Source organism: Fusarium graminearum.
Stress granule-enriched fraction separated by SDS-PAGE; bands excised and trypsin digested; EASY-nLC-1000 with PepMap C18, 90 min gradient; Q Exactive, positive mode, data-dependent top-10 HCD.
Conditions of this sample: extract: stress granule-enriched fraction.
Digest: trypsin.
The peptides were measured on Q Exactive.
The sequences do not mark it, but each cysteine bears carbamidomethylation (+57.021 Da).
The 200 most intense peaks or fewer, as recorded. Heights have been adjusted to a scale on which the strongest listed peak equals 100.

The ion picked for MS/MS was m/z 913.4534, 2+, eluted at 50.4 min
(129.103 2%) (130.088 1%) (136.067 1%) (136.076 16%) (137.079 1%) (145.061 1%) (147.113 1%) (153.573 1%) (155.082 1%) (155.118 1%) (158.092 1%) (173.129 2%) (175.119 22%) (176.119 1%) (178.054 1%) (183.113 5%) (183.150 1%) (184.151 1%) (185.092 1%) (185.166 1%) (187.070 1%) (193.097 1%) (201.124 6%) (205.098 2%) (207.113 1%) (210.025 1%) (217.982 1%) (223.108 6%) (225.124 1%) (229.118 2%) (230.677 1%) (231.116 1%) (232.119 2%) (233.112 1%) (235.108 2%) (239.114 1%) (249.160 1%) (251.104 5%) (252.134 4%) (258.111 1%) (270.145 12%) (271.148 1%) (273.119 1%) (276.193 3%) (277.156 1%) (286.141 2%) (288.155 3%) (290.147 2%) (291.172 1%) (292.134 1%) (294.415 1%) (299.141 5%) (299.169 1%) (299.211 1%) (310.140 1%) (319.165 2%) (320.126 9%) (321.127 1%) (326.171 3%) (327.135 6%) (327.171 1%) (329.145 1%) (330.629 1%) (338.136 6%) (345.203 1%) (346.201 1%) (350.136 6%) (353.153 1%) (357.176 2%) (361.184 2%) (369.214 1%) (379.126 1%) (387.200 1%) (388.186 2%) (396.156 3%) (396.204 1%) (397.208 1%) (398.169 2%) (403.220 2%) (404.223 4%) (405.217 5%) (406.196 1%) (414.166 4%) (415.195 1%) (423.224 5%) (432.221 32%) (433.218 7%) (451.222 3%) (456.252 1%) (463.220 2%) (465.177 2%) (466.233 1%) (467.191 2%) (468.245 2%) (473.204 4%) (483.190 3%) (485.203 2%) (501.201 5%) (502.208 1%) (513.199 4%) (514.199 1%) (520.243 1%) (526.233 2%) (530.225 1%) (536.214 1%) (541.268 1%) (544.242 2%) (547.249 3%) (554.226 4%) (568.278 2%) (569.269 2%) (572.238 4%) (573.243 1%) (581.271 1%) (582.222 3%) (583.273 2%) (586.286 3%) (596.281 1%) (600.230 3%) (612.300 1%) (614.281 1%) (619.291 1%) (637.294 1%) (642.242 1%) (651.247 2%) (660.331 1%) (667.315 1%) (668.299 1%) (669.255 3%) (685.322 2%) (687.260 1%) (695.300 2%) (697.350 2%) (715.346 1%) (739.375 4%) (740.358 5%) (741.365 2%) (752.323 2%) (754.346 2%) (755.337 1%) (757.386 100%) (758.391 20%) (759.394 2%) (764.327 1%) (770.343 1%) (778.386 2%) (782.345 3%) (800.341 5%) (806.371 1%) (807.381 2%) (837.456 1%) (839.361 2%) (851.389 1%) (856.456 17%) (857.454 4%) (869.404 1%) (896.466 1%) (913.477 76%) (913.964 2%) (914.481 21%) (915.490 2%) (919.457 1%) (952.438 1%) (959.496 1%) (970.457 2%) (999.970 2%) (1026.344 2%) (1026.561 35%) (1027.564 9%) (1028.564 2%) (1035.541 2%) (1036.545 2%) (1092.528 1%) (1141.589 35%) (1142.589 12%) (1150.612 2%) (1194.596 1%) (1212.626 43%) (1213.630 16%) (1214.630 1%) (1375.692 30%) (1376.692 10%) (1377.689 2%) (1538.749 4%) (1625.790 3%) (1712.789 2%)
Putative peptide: ISSYYADLGVPLDAADR, 98%
Modified residues: none
Matched intensity: 68%
Backbone bonds with an ion: 14 of 16
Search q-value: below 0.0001
Species: Gibberella zeae
Observed mass: 1824.892 Da
Identified fragments:
y7 757.386
y12 1212.626
y10 1026.561
y11 1141.589
y4 432.221
y13 1375.692
y1 175.119
y7+i 758.391
y8 856.456
Y immonium 136.076
y12+i 1213.630
b3-18 270.145
y11+i 1142.589
y13+i 1376.692
y10+i 1027.564
SSY-18 internal 320.126
YAD internal 350.136
b2 201.124
SSY internal 338.136
SY-28 internal 223.108
YY internal 327.135
y7-17 740.358
SY internal 251.104
YY-28 internal 299.141
SSYY internal 501.201
a4 423.224
b2-18 183.113
b7 800.341
YYAD internal 513.199
SYY internal 414.166
y14 1538.749
y7-18 739.375
y8+i 857.454
b3 288.155
y5 547.249
b7-18 782.345
PLD internal 326.171
SYY-18 internal 396.156
y15 1625.790
b4 451.222
a5 586.286
y13+2i 1377.689
PLDAAD internal 583.273
SYYA internal 485.203
YA internal 235.108
a2 173.129
YADL internal 463.220
ADLG internal 357.176
y3 361.184
b6 685.322
b9 970.457
y10+2i 1028.564
y7-17+i 741.365
DLG internal 286.141
DL internal 229.118
y2 290.147
PLDAA internal 468.245
y7+2i 759.394
PLDA internal 397.208
b5 614.281
Y immonium+i 137.079
y2-17 273.119
y4-17 415.195
b9-18 952.438
y12+2i 1214.630
YYAD internal+i 514.199
SSYY internal+i 502.208
y6 660.331
SSY-18 internal+i 321.127
YA-28 internal 207.113
b6-18 667.315
y5-17 530.225
y1-17 158.092
b3-18+i 271.148
DAA internal 258.111